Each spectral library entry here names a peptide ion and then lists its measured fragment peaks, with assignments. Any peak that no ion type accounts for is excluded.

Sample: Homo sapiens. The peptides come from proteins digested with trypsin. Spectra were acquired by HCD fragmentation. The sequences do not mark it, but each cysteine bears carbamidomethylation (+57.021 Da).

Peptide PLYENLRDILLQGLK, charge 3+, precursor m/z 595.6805
129.103:144 (y1-H2O)
130.087:144 (y1-NH3)
136.076:96 (imm. Y)
147.113:235 (y1)
183.150:852 (a2)
186.088:36 (int(QG))
211.145:255 (b2)
260.197:75 (y2)
299.172:58 (int(LQG))
317.219:217 (y3)
374.207:32 (b3)
427.269:43 (y4-H2O)
428.251:76 (y4-NH3)
445.277:84 (y4)
501.257:60 (b8(2+))
557.800:69 (b9(2+))
614.341:58 (b10(2+))
641.897:97 (y11(2+))
706.419:171 (y12(2+))
779.438:54 (y13-NH3(2+))
784.531:34 (y7)
787.950:999 (y13(2+))
835.981:44 (y14-NH3(2+))
844.492:594 (y14(2+))
899.558:33 (y8)
1227.680:39 (b10)
Estimated confidence: 0.99

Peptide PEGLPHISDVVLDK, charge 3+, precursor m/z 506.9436
110.072:999 (imm. H)
129.103:480 (y1-H2O)
130.087:374 (y1-NH3)
147.113:490 (y1)
199.108:303 (a2)
262.140:314 (y2)
316.164:367 (b6(2+))
375.224:206 (y3)
379.209:216 (y7-H2O(2+))
473.736:275 (b9(2+))
494.262:204 (b5)
561.813:352 (y10(2+))
775.423:318 (y7)
888.505:220 (y8)
Estimated confidence: 0.99